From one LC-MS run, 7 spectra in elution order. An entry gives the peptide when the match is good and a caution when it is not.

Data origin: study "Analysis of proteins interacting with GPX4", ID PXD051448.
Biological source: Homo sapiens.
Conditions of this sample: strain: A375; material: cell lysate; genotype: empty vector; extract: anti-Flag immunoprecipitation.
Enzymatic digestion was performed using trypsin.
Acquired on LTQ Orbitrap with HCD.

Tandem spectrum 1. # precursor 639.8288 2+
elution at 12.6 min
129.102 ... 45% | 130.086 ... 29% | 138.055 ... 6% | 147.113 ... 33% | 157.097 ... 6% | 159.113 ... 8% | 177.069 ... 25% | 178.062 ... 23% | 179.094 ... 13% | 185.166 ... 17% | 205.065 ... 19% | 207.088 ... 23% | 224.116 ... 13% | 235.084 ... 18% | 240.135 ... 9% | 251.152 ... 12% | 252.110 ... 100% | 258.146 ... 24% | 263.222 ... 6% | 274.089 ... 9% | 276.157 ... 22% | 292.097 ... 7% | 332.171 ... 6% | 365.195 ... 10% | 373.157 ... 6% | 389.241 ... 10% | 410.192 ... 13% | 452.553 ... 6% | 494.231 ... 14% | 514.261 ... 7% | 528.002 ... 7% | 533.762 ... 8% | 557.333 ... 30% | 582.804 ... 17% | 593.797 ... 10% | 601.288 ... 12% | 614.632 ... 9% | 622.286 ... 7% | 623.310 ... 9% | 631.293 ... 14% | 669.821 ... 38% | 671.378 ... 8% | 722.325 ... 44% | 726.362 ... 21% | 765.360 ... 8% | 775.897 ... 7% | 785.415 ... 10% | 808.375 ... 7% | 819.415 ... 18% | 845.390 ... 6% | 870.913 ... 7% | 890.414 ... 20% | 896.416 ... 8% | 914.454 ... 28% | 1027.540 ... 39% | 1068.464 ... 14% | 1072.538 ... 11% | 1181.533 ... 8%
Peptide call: (cam)-GHLENNPALEK - 85%; something unlisted - 15%
Precursor mass error: +5.2 ppm; Bonds covered: 10 of 10
Assigned peaks:
129.102 ... 45% <y1-18> | 130.086 ... 29% <y1-17> | 138.055 ... 6% <unassigned> | 147.113 ... 33% <y1> | 157.097 ... 6% <unassigned> | 159.113 ... 8% <unassigned> | 177.069 ... 25% <unassigned> | 178.062 ... 23% <unassigned> | 179.094 ... 13% <unassigned> | 185.166 ... 17% <unassigned> | 205.065 ... 19% <unassigned> | 207.088 ... 23% <unassigned> | 224.116 ... 13% <a2> | 235.084 ... 18% <unassigned> | 240.135 ... 9% <unassigned> | 251.152 ... 12% <int. HL> | 252.110 ... 100% <b2> | 258.146 ... 24% <y2-18> | 263.222 ... 6% <unassigned> | 274.089 ... 9% <unassigned> | 276.157 ... 22% <y2> | 292.097 ... 7% <unassigned> | 332.171 ... 6% <unassigned> | 365.195 ... 10% <b3> | 373.157 ... 6% <unassigned> | 389.241 ... 10% <y3> | 410.192 ... 13% <b7^2> | 452.553 ... 6% <unassigned> | 494.231 ... 14% <b4> | 514.261 ... 7% <unassigned> | 528.002 ... 7% <unassigned> | 533.762 ... 8% <unassigned> | 557.333 ... 30% <y5> | 582.804 ... 17% <y10^2> | 593.797 ... 10% <unassigned> | 601.288 ... 12% <unassigned> | 614.632 ... 9% <unassigned> | 622.286 ... 7% <unassigned> | 623.310 ... 9% <unassigned> | 631.293 ... 14% <unassigned> | 669.821 ... 38% <unassigned> | 671.378 ... 8% <y6> | 722.325 ... 44% <b6> | 726.362 ... 21% <unassigned> | 765.360 ... 8% <unassigned> | 775.897 ... 7% <unassigned> | 785.415 ... 10% <y7> | 808.375 ... 7% <unassigned> | 819.415 ... 18% <unassigned> | 845.390 ... 6% <unassigned> | 870.913 ... 7% <unassigned> | 890.414 ... 20% <b8> | 896.416 ... 8% <unassigned> | 914.454 ... 28% <y8> | 1027.540 ... 39% <y9> | 1068.464 ... 14% <unassigned> | 1072.538 ... 11% <unassigned> | 1181.533 ... 8% <unassigned>

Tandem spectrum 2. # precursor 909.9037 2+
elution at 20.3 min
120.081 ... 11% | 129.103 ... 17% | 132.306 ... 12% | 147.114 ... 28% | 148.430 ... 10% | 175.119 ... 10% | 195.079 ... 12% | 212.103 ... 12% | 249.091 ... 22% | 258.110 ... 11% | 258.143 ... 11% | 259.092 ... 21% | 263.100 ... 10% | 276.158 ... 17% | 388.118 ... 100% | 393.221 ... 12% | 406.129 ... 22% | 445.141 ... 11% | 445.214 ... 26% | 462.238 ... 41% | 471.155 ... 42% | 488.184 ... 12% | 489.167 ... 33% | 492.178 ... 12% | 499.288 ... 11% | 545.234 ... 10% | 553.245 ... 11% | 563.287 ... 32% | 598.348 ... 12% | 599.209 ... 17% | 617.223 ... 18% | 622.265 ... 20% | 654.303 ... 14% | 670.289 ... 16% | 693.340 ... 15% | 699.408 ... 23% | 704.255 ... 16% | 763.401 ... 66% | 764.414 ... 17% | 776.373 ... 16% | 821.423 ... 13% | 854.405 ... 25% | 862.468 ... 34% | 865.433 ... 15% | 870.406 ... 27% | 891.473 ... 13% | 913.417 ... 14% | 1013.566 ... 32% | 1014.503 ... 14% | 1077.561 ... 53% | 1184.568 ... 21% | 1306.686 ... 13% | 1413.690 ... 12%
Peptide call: EEM(ox)TQSQVSITC(cam)M(diox)VK - 40%; something unlisted - 60%
Assigned peaks:
120.081 ... 11% <unassigned> | 129.103 ... 17% <y1-18> | 132.306 ... 12% <unassigned> | 147.114 ... 28% <y1> | 148.430 ... 10% <unassigned> | 175.119 ... 10% <unassigned> | 195.079 ... 12% <unassigned> | 212.103 ... 12% <unassigned> | 249.091 ... 22% <unassigned> | 258.110 ... 11% <unassigned> | 258.143 ... 11% <unassigned> | 259.092 ... 21% <b2> | 263.100 ... 10% <unassigned> | 276.158 ... 17% <unassigned> | 388.118 ... 100% <b3-18> | 393.221 ... 12% <unassigned> | 406.129 ... 22% <b3> | 445.141 ... 11% <unassigned> | 445.214 ... 26% <unassigned> | 462.238 ... 41% <unassigned> | 471.155 ... 42% <unassigned> | 488.184 ... 12% <unassigned> | 489.167 ... 33% <b4-18> | 492.178 ... 12% <unassigned> | 499.288 ... 11% <unassigned> | 545.234 ... 10% <unassigned> | 553.245 ... 11% <unassigned> | 563.287 ... 32% <unassigned> | 598.348 ... 12% <unassigned> | 599.209 ... 17% <unassigned> | 617.223 ... 18% <b5-18> | 622.265 ... 20% <unassigned> | 654.303 ... 14% <unassigned> | 670.289 ... 16% <y5> | 693.340 ... 15% <unassigned> | 699.408 ... 23% <unassigned> | 704.255 ... 16% <b6-18> | 763.401 ... 66% <unassigned> | 764.414 ... 17% <unassigned> | 776.373 ... 16% <unassigned> | 821.423 ... 13% <unassigned> | 854.405 ... 25% <unassigned> | 862.468 ... 34% <unassigned> | 865.433 ... 15% <unassigned> | 870.406 ... 27% <y7> | 891.473 ... 13% <unassigned> | 913.417 ... 14% <unassigned> | 1013.566 ... 32% <unassigned> | 1014.503 ... 14% <unassigned> | 1077.561 ... 53% <unassigned> | 1184.568 ... 21% <y10> | 1306.686 ... 13% <unassigned> | 1413.690 ... 12% <y12>

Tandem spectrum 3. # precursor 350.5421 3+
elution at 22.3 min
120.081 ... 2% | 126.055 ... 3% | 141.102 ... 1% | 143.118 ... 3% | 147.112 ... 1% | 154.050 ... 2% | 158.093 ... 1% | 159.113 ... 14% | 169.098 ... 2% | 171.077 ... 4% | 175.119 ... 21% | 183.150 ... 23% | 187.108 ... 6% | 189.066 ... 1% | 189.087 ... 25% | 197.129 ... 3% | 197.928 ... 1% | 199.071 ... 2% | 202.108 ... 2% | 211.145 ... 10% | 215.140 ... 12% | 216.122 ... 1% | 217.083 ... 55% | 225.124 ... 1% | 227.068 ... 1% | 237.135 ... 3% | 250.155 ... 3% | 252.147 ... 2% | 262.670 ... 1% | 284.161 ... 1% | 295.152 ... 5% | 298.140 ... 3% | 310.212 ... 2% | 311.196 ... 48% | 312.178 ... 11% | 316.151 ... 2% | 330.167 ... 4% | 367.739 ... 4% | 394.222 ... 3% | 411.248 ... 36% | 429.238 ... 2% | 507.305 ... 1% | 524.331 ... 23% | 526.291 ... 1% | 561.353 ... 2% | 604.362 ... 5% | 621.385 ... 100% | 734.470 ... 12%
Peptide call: VSELPIVHR - 99%
Precursor mass error: +1.5 ppm; Bonds covered: 7 of 8
Assigned peaks:
120.081 ... 2% <unassigned> | 126.055 ... 3% <unassigned> | 141.102 ... 1% <unassigned> | 143.118 ... 3% <unassigned> | 147.112 ... 1% <unassigned> | 154.050 ... 2% <unassigned> | 158.093 ... 1% <y1-17> | 159.113 ... 14% <a2> | 169.098 ... 2% <b2-18> | 171.077 ... 4% <unassigned> | 175.119 ... 21% <y1> | 183.150 ... 23% <int. LP-28> | 187.108 ... 6% <b2> | 189.066 ... 1% <unassigned> | 189.087 ... 25% <int. SE-28> | 197.129 ... 3% <unassigned> | 197.928 ... 1% <unassigned> | 199.071 ... 2% <int. SE-18> | 202.108 ... 2% <unassigned> | 211.145 ... 10% <int. LP> | 215.140 ... 12% <unassigned> | 216.122 ... 1% <unassigned> | 217.083 ... 55% <int. SE> | 225.124 ... 1% <unassigned> | 227.068 ... 1% <unassigned> | 237.135 ... 3% <int. VH> | 250.155 ... 3% <unassigned> | 252.147 ... 2% <unassigned> | 262.670 ... 1% <y4^2> | 284.161 ... 1% <unassigned> | 295.152 ... 5% <y2-17> | 298.140 ... 3% <b3-18> | 310.212 ... 2% <int. PIV> | 311.196 ... 48% <y5^2> | 312.178 ... 11% <y2> | 316.151 ... 2% <b3> | 330.167 ... 4% <int. SEL> | 367.739 ... 4% <y6^2> | 394.222 ... 3% <y3-17> | 411.248 ... 36% <y3> | 429.238 ... 2% <b4> | 507.305 ... 1% <y4-17> | 524.331 ... 23% <y4> | 526.291 ... 1% <b5> | 561.353 ... 2% <unassigned> | 604.362 ... 5% <y5-17> | 621.385 ... 100% <y5> | 734.470 ... 12% <y6>

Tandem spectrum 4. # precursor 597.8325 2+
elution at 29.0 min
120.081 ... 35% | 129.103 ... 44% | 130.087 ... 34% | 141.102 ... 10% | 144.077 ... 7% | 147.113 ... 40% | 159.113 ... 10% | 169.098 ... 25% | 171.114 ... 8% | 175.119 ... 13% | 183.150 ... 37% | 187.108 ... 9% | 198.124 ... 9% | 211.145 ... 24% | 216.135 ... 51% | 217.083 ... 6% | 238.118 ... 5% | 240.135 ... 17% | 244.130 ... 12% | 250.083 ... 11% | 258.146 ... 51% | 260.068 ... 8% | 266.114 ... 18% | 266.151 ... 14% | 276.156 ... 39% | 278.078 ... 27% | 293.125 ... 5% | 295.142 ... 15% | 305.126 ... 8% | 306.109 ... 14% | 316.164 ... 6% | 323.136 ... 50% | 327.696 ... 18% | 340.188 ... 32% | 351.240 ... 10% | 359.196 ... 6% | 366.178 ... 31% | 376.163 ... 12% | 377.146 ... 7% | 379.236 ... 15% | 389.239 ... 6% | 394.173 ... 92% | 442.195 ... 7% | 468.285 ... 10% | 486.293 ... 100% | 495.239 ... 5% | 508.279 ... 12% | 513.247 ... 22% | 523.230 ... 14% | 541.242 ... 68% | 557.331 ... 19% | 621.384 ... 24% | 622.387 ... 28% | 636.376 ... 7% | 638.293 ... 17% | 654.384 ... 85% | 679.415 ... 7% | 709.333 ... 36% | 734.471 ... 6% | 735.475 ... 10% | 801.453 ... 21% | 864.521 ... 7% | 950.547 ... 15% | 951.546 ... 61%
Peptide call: (cam)-VSSEIRYRK - 65%; something unlisted - 35%
Assigned peaks:
120.081 ... 35% <unassigned> | 129.103 ... 44% <a1> | 130.087 ... 34% <y1-17> | 141.102 ... 10% <unassigned> | 144.077 ... 7% <unassigned> | 147.113 ... 40% <y1> | 159.113 ... 10% <unassigned> | 169.098 ... 25% <unassigned> | 171.114 ... 8% <unassigned> | 175.119 ... 13% <unassigned> | 183.150 ... 37% <unassigned> | 187.108 ... 9% <unassigned> | 198.124 ... 9% <unassigned> | 211.145 ... 24% <unassigned> | 216.135 ... 51% <a2> | 217.083 ... 6% <unassigned> | 238.118 ... 5% <unassigned> | 240.135 ... 17% <unassigned> | 244.130 ... 12% <b2> | 250.083 ... 11% <unassigned> | 258.146 ... 51% <unassigned> | 260.068 ... 8% <unassigned> | 266.114 ... 18% <unassigned> | 266.151 ... 14% <unassigned> | 276.156 ... 39% <unassigned> | 278.078 ... 27% <unassigned> | 293.125 ... 5% <unassigned> | 295.142 ... 15% <unassigned> | 305.126 ... 8% <unassigned> | 306.109 ... 14% <unassigned> | 316.164 ... 6% <unassigned> | 323.136 ... 50% <unassigned> | 327.696 ... 18% <unassigned> | 340.188 ... 32% <unassigned> | 351.240 ... 10% <unassigned> | 359.196 ... 6% <unassigned> | 366.178 ... 31% <unassigned> | 376.163 ... 12% <unassigned> | 377.146 ... 7% <unassigned> | 379.236 ... 15% <unassigned> | 389.239 ... 6% <unassigned> | 394.173 ... 92% <unassigned> | 442.195 ... 7% <b4-18> | 468.285 ... 10% <unassigned> | 486.293 ... 100% <unassigned> | 495.239 ... 5% <unassigned> | 508.279 ... 12% <unassigned> | 513.247 ... 22% <unassigned> | 523.230 ... 14% <unassigned> | 541.242 ... 68% <unassigned> | 557.331 ... 19% <unassigned> | 621.384 ... 24% <unassigned> | 622.387 ... 28% <y4> | 636.376 ... 7% <unassigned> | 638.293 ... 17% <unassigned> | 654.384 ... 85% <unassigned> | 679.415 ... 7% <unassigned> | 709.333 ... 36% <unassigned> | 734.471 ... 6% <unassigned> | 735.475 ... 10% <y5> | 801.453 ... 21% <unassigned> | 864.521 ... 7% <y6> | 950.547 ... 15% <unassigned> | 951.546 ... 61% <y7>

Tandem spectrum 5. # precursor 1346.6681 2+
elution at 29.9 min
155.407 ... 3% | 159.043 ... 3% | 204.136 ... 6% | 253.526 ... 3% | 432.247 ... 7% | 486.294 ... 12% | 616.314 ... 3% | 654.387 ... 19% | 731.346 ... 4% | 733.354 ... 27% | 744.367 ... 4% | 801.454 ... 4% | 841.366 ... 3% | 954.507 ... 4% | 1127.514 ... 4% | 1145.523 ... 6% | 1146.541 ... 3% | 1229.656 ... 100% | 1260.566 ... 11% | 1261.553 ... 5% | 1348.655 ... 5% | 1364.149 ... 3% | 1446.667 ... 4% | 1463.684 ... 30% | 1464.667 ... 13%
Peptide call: not identified

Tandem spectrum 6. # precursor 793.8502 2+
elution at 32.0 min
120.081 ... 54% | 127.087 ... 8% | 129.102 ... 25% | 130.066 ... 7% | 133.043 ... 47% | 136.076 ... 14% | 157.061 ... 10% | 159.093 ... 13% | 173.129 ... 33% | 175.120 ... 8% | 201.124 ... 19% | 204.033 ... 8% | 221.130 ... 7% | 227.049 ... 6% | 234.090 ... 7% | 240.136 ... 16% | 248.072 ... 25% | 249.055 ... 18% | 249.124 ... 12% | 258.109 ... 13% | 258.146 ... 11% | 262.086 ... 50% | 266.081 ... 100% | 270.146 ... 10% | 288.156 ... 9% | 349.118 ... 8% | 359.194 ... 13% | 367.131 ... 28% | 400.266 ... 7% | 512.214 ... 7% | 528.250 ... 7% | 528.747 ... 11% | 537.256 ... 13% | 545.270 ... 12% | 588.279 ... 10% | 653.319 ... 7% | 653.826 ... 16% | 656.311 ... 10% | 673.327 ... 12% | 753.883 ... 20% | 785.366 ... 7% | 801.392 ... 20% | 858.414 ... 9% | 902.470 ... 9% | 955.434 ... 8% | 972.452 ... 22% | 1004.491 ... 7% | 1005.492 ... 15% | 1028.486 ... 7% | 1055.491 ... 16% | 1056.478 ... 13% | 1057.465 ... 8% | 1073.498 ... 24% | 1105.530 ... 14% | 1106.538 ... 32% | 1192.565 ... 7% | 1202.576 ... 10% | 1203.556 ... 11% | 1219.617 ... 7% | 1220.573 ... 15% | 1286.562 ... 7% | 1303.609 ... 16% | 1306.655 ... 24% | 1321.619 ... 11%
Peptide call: KETWQQGNTFTC(cam)S - 99%
Precursor mass error: +1.7 ppm; Bonds covered: 10 of 12
Assigned peaks:
120.081 ... 54% <Imm-F> | 127.087 ... 8% <unassigned> | 129.102 ... 25% <unassigned> | 130.066 ... 7% <unassigned> | 133.043 ... 47% <Imm-C(cam)> | 136.076 ... 14% <unassigned> | 157.061 ... 10% <unassigned> | 159.093 ... 13% <Imm-W> | 173.129 ... 33% <unassigned> | 175.120 ... 8% <unassigned> | 201.124 ... 19% <unassigned> | 204.033 ... 8% <unassigned> | 221.130 ... 7% <int. TF-28> | 227.049 ... 6% <unassigned> | 234.090 ... 7% <int. TC(cam)-28> | 240.136 ... 16% <b2-18> | 248.072 ... 25% <y2-18> | 249.055 ... 18% <unassigned> | 249.124 ... 12% <int. TF> | 258.109 ... 13% <unassigned> | 258.146 ... 11% <b2> | 262.086 ... 50% <int. TC(cam)> | 266.081 ... 100% <y2> | 270.146 ... 10% <unassigned> | 288.156 ... 9% <unassigned> | 349.118 ... 8% <y3-18> | 359.194 ... 13% <b3> | 367.131 ... 28% <y3> | 400.266 ... 7% <unassigned> | 512.214 ... 7% <unassigned> | 528.250 ... 7% <b4-17> | 528.747 ... 11% <b9-17^2> | 537.256 ... 13% <b9^2> | 545.270 ... 12% <b4> | 588.279 ... 10% <unassigned> | 653.319 ... 7% <unassigned> | 653.826 ... 16% <unassigned> | 656.311 ... 10% <b5-17> | 673.327 ... 12% <b5> | 753.883 ... 20% <unassigned> | 785.366 ... 7% <unassigned> | 801.392 ... 20% <b6> | 858.414 ... 9% <b7> | 902.470 ... 9% <unassigned> | 955.434 ... 8% <b8-17> | 972.452 ... 22% <b8> | 1004.491 ... 7% <unassigned> | 1005.492 ... 15% <unassigned> | 1028.486 ... 7% <unassigned> | 1055.491 ... 16% <b9-18> | 1056.478 ... 13% <b9-17> | 1057.465 ... 8% <unassigned> | 1073.498 ... 24% <b9> | 1105.530 ... 14% <unassigned> | 1106.538 ... 32% <unassigned> | 1192.565 ... 7% <unassigned> | 1202.576 ... 10% <unassigned> | 1203.556 ... 11% <b10-17> | 1219.617 ... 7% <unassigned> | 1220.573 ... 15% <b10> | 1286.562 ... 7% <unassigned> | 1303.609 ... 16% <b11-18> | 1306.655 ... 24% <unassigned> | 1321.619 ... 11% <b11>

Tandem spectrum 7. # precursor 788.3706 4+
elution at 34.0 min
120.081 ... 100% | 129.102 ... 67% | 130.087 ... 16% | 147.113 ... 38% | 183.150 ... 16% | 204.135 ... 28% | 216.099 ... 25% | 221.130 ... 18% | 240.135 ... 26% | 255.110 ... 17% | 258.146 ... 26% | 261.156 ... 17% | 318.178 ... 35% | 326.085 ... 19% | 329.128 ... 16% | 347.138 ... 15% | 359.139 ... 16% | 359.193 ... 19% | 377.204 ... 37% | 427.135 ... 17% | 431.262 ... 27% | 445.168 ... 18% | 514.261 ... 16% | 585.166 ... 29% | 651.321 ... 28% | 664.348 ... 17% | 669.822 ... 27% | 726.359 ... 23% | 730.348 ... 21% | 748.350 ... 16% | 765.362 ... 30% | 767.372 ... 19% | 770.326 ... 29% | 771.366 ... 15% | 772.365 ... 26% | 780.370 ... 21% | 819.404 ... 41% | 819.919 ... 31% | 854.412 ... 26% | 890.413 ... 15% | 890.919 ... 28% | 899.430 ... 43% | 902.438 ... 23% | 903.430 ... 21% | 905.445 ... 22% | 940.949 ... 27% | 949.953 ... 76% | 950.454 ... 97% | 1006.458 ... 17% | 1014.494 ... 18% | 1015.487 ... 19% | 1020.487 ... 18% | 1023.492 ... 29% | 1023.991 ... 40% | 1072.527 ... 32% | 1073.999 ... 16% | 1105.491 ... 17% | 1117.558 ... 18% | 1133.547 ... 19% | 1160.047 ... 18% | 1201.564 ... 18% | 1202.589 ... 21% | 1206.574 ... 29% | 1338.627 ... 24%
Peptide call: KETW(diox)QQGNTFTC(cam)SVLHEGLHNHHTEK - 85%; something unlisted - 15%
Precursor mass error: +5.1 ppm; Bonds covered: 19 of 25
Assigned peaks:
120.081 ... 100% <Imm-F> | 129.102 ... 67% <y1-18> | 130.087 ... 16% <y1-17> | 147.113 ... 38% <y1> | 183.150 ... 16% <unassigned> | 204.135 ... 28% <unassigned> | 216.099 ... 25% <int. NT> | 221.130 ... 18% <unassigned> | 240.135 ... 26% <b2-18> | 255.110 ... 17% <unassigned> | 258.146 ... 26% <b2> | 261.156 ... 17% <unassigned> | 318.178 ... 35% <unassigned> | 326.085 ... 19% <unassigned> | 329.128 ... 16% <unassigned> | 347.138 ... 15% <int. W(diox)Q> | 359.139 ... 16% <unassigned> | 359.193 ... 19% <b3> | 377.204 ... 37% <y3> | 427.135 ... 17% <unassigned> | 431.262 ... 27% <unassigned> | 445.168 ... 18% <unassigned> | 514.261 ... 16% <y4> | 585.166 ... 29% <unassigned> | 651.321 ... 28% <y5> | 664.348 ... 17% <unassigned> | 669.822 ... 27% <y11^2> | 726.359 ... 23% <y12^2> | 730.348 ... 21% <unassigned> | 748.350 ... 16% <y6-17> | 765.362 ... 30% <y6> | 767.372 ... 19% <y13-17^2> | 770.326 ... 29% <unassigned> | 771.366 ... 15% <unassigned> | 772.365 ... 26% <unassigned> | 780.370 ... 21% <unassigned> | 819.404 ... 41% <y14^2> | 819.919 ... 31% <unassigned> | 854.412 ... 26% <unassigned> | 890.413 ... 15% <b7> | 890.919 ... 28% <y15-17^2> | 899.430 ... 43% <y15^2> | 902.438 ... 23% <y7> | 903.430 ... 21% <unassigned> | 905.445 ... 22% <unassigned> | 940.949 ... 27% <y16-18^2> | 949.953 ... 76% <y16^2> | 950.454 ... 97% <y16^2 iso1> | 1006.458 ... 17% <unassigned> | 1014.494 ... 18% <y17-18^2> | 1015.487 ... 19% <y8> | 1020.487 ... 18% <unassigned> | 1023.492 ... 29% <y17^2> | 1023.991 ... 40% <y17^2 iso1> | 1072.527 ... 32% <y9> | 1073.999 ... 16% <y18^2> | 1105.491 ... 17% <b9> | 1117.558 ... 18% <unassigned> | 1133.547 ... 19% <unassigned> | 1160.047 ... 18% <unassigned> | 1201.564 ... 18% <y10> | 1202.589 ... 21% <unassigned> | 1206.574 ... 29% <unassigned> | 1338.627 ... 24% <y11>